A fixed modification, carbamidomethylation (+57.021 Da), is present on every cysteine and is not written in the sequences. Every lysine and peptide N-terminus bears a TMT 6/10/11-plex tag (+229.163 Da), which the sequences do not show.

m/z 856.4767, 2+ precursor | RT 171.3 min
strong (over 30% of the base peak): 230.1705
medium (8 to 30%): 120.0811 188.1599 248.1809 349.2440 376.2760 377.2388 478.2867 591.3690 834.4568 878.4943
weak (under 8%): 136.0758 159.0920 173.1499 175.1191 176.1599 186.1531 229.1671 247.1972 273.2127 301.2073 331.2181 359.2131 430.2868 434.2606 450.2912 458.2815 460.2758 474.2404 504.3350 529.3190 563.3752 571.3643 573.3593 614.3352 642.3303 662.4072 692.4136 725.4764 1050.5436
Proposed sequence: FTLAGDWTSQK (prob. 0.99)
Modifications: only the fixed ones; Formula: C73[13C]8H124N16[15N]2O22; Mass error: +2.4 ppm; Intensity explained: 70%; Backbone bonds with an ion: 8 of 10; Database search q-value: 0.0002; Protein: Amine oxidase (EHUX00137_LOCUS34661, A0A7S3WW15); Protein positions: 518-528; Neutral mass: 1710.939 Da; Order not shown by the fragments: G5-D6, T8-S9
Fragment assignments:
ion	m/z
tag ion	230.1705
y1	376.2760
b3	591.3690
b1	377.2388
b2	478.2867
imm. F	120.0811
a1	349.2440
b6	834.4568
y5	878.4943
b4	662.4072
b2-H2O	460.2758
a2	450.2912
imm. W	159.0920
y2	504.3350
y4	692.4136
a3	563.3752
b3-H2O	573.3593
y7	1050.5436

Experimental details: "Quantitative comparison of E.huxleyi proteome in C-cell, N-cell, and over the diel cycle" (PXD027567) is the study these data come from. The sample was prepared from Emiliania huxleyi. Digestion enzyme: trypsin. The mass spectrometer used was Q Exactive HF, with HCD as the fragmentation method.